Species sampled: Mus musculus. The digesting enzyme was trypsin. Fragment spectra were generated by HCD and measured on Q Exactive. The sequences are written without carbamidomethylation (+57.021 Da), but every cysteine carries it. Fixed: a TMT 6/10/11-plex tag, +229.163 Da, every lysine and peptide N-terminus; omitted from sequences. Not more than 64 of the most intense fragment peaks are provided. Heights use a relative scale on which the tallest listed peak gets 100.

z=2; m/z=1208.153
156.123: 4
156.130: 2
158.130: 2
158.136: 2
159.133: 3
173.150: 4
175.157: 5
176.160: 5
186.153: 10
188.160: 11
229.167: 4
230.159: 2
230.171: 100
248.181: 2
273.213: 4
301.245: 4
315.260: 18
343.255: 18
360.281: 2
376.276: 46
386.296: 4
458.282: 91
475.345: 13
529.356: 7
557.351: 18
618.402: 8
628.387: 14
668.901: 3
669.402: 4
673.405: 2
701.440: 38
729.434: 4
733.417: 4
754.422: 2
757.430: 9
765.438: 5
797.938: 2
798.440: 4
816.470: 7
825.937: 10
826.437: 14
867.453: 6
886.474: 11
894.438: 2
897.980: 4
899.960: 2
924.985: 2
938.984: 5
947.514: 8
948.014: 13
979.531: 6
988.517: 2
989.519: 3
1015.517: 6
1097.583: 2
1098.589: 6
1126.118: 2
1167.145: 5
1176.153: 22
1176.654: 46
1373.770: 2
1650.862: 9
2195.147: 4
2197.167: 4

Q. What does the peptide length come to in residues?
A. It has 14 residues.

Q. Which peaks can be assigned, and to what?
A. {"376.276": "y1 +K", "475.345": "y2 +V", "618.402": "y3 +E[Methyl]", "765.438": "y4 +M[Oxidation]", "343.255": "b1 +I", "458.282": "b2 +D", "557.351": "b3 +V", "628.387": "b4 +A", "757.430": "b5 +E", "886.474": "b6 +E", "1015.517": "b7 +E", "1650.862": "b10 +KYD", "825.937": "b10++", "701.440": "y4-CH4SO", "816.470": "y5-CH4SO", "979.531": "y6-CH4SO", "315.260": "a1", "529.356": "a3", "729.434": "a5", "1176.153": "prec-CH4SO++", "230.171": "intact tag", "826.437": "b10++ isotope", "1176.654": "prec-CH4SO++ isotope"}

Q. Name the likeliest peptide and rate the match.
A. IDVAEEEKYDM[Oxidation]E[Methyl]VK
Estimated probability: 90%